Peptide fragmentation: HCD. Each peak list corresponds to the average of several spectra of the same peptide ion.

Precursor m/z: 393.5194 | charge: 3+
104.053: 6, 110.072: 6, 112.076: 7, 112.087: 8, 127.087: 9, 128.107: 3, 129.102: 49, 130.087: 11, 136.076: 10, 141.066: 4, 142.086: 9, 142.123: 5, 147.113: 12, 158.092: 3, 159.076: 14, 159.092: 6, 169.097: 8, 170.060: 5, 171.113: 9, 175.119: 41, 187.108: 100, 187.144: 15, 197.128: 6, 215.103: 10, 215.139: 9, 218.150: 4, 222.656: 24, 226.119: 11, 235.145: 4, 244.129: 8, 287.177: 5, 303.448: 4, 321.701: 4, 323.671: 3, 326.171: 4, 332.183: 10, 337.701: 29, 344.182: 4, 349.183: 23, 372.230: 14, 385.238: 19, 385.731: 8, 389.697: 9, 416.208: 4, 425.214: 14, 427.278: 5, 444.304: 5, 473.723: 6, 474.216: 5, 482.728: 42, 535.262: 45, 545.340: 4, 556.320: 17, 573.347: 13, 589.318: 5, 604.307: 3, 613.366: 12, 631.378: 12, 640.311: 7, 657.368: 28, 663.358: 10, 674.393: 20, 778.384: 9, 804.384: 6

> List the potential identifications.
1) DVDADKWSSR	near certain, 99%

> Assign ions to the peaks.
{"112.09": "R-NH3 immonium", "158.09": "y1-NH3", "159.09": "W immonium", "175.12": "y1", "187.11": "a2", "215.10": "b2", "244.13": "internal DK", "323.67": "y5-NH3++", "332.18": "y5++", "349.18": "y3", "389.70": "y6++", "416.21": "y7-H2O++", "425.21": "y7++", "473.72": "y8-H2O++", "474.22": "y8-NH3++", "482.73": "y8++", "535.26": "y4", "663.36": "y5", "778.38": "y6"}

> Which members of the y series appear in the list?
y1, y3, y4, y5, y6, y7 and y8.

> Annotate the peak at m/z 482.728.
The ion y8++ gives the peak at m/z 482.728; it corresponds to the last 8 residues (DADKWSSR), charge 2+.

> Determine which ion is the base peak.
The ion observed at m/z 187.108 is a2. It represents the first 2 residues (DV), charge 1+, minus CO.

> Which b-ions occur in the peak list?
b2.